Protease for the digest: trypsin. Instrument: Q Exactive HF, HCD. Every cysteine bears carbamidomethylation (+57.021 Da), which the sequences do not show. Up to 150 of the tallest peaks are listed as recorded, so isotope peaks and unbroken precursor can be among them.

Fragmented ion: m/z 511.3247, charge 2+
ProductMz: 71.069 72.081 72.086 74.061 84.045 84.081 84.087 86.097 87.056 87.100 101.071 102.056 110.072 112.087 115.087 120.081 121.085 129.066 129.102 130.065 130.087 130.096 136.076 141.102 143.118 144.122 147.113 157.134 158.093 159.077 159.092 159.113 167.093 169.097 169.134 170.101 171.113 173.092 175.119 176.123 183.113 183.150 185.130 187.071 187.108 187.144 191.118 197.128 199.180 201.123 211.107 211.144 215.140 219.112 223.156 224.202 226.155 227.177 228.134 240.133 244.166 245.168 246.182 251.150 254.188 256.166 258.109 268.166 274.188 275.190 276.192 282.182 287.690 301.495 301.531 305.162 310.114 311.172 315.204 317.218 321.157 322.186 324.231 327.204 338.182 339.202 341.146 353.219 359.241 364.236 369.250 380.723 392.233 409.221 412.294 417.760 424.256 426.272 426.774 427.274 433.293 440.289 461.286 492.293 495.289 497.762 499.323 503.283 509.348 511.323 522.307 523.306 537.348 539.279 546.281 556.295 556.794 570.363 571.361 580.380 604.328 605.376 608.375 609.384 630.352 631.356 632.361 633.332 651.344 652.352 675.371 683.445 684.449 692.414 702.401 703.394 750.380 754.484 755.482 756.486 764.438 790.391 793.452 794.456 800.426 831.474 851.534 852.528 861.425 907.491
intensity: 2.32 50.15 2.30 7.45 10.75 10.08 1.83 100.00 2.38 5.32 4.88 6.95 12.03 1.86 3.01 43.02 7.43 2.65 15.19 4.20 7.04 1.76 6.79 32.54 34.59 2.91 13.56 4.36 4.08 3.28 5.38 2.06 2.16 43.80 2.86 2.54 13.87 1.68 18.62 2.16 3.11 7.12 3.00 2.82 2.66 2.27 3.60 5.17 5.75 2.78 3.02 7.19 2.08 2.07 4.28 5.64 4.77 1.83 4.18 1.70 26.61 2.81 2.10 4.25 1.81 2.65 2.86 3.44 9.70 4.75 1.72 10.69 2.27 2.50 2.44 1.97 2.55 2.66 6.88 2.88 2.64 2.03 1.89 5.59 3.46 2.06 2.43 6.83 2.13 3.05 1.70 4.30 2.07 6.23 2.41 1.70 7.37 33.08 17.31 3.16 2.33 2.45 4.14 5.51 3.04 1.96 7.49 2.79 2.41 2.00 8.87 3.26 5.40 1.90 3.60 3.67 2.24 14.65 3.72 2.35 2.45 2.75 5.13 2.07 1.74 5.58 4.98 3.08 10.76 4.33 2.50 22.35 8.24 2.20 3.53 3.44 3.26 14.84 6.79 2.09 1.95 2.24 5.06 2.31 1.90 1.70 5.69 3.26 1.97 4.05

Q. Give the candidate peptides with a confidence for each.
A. AVPALAALAPK
How sure: confident
Could also be: nothing close

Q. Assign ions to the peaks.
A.
Imm-V 72.081
Imm-K-NH3 84.081
Imm-L/I 86.097
Imm-L/I isotope 87.100
y1-H2O+ 129.102
y1-NH3+ 130.087
int. PA-CO 141.102
a2+ 143.118
a2+ isotope 144.122
y1+ 147.113
int. AL-CO 157.134
int. PA 169.097
int. VP-CO 169.134
int. PA isotope 170.101
b2+ 171.113
int. AL 185.130
int. VP 197.128
y2-H2O+ 226.155
y2+ 244.166
y2+ isotope 245.168
int. ALA 256.166
b3+ 268.166
int. PAL 282.182
y3+ 315.204
int. ALAA 327.204
b4+ 339.202
int. PALA 353.219
int. LAAL 369.250
y9-NH3++ 417.760
int. PALAA 424.256
y9++ 426.272
y9++ isotope 426.774
y9++ 2nd isotope 427.274
y5+ 499.323
precursor++ 511.323
y6+ 570.363
y6+ isotope 571.361
y7+ 683.445
y7+ isotope 684.449
y8+ 754.484
y8+ isotope 755.482
y8+ 2nd isotope 756.486
y9+ 851.534